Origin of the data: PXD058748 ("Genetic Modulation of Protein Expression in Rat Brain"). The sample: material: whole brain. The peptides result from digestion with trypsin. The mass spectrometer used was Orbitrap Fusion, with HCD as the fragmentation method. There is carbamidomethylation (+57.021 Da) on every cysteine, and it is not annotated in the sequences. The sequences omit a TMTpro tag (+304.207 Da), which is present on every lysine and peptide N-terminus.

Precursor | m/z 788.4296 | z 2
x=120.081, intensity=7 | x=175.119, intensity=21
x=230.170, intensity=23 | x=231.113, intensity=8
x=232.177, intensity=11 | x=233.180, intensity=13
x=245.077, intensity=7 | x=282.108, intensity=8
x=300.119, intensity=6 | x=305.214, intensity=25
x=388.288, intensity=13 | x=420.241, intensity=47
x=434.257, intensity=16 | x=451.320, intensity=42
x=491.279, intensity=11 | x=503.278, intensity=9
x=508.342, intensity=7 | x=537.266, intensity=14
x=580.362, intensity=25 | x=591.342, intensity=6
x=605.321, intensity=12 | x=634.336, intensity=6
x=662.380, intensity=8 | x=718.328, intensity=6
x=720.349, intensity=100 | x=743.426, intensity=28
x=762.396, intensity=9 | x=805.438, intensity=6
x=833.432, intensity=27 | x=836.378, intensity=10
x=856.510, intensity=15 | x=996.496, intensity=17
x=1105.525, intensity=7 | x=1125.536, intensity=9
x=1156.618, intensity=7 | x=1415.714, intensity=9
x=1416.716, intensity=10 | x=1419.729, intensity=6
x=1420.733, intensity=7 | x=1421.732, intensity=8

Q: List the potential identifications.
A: DANDIYEK
Conf.: very high

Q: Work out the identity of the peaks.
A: 720.349 is b(4), 420.241 is b(1), 451.320 is y(1), 743.426 is y(3), 833.432 is b(5), 580.362 is y(2), 305.214 is intact tag, 996.496 is b(6), 856.510 is y(4), 605.321 is b(3), 491.279 is b(2), 1125.536 is b(7), 1156.618 is y(7), 805.438 is a(5)